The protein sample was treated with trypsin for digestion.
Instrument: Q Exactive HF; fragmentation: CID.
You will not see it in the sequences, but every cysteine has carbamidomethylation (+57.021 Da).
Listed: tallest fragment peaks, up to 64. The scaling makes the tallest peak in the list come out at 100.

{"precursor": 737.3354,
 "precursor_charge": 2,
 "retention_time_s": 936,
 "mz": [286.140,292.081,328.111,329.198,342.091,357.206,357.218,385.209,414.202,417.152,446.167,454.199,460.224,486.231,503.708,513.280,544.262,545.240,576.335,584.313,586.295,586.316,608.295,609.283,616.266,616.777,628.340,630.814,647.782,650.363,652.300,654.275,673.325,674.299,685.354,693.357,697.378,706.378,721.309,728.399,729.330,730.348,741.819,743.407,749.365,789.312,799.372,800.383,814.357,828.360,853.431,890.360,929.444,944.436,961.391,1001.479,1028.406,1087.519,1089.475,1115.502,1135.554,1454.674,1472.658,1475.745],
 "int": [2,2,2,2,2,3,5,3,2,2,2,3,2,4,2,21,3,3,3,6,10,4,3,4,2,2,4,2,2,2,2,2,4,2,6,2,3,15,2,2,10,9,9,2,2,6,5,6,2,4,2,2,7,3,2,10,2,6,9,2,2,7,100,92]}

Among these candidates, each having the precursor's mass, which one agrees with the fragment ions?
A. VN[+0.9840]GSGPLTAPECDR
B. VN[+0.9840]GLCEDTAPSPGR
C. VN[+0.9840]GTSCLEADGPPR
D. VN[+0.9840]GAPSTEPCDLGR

The answer is B.

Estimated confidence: 95%
Assignments: y5 = 513.280; y10 = 1089.475; y9 = 929.444; y6 = 584.313; b7 = 789.312; y7 = 685.354; y8 = 800.383; b4 = 385.209; b5 = 545.240; y3 = 329.198; b8 = 890.360; b9 = 961.391